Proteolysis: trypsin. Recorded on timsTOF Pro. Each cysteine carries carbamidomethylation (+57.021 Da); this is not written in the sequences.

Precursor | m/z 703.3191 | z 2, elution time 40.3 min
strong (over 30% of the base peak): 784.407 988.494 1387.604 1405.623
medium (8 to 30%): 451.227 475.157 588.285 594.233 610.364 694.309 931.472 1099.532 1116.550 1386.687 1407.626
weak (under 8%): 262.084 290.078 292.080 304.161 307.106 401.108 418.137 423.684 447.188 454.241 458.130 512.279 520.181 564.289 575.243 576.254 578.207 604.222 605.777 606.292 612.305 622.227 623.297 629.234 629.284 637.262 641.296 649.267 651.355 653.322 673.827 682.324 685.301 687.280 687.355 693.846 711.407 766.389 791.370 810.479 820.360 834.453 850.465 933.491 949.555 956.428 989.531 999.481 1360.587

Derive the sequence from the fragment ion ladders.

For precursor m/z 703.3191 and charge 2+: neutral mass 1404.624 Da.

y series, C-terminal end first, starting from the mass of water plus a proton (19.018):
y2 304.161: +285.143 = tentatively E + R, or V + W, order unknown
y3 451.227: +147.066 = F
y4 588.285: +137.058 = H
y5 687.355: +99.070 = V
y6 784.407: +97.052 = P
y7 931.472: +147.065 = F
y8 988.494: +57.022 = G
y9 1116.550: +128.056 = Q
Between the last y ion and the whole peptide (MH+): 289.08 = tentatively C(+57.02) + E, order unknown

b ladder as read from the N-terminus, with a proton (1.007) as the base:
b2 290.078: +289.071 = tentatively C(+57.02) + E, order unknown
b3 418.137: +128.059 = Q
b4 475.157: +57.020 = G
b5 622.227: +147.070 = F

The steps fix <gap 289.071>QGFPVHF<gap 285.143>, where a mass stands for residues that they leave open.

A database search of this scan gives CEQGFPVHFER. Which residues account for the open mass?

289.071 = C[Carbamidomethyl]E (calculated 289.073)
285.143 = ER (calculated 285.144)
The whole peptide comes to 1404.624 Da, against 1404.624 measured.

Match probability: 99%
Fragment assignments: a2+ = 262.084, b2+ = 290.078, y2+ = 304.161, b3-NH3+ = 401.108, b3+ = 418.137, y3+ = 451.227, b4-NH3+ = 458.130, b4+ = 475.157, y4+ = 588.285, a5+ = 594.233, b5-H2O+ = 604.222, b5+ = 622.227, y10++ = 623.297, y5+ = 687.355, parent-H2O++ = 694.309, y6-H2O+ = 766.389, y6+ = 784.407, y7+ = 931.472, y8+ = 988.494, y9-NH3+ = 1099.532, y9+ = 1116.550, parent+ = 1405.623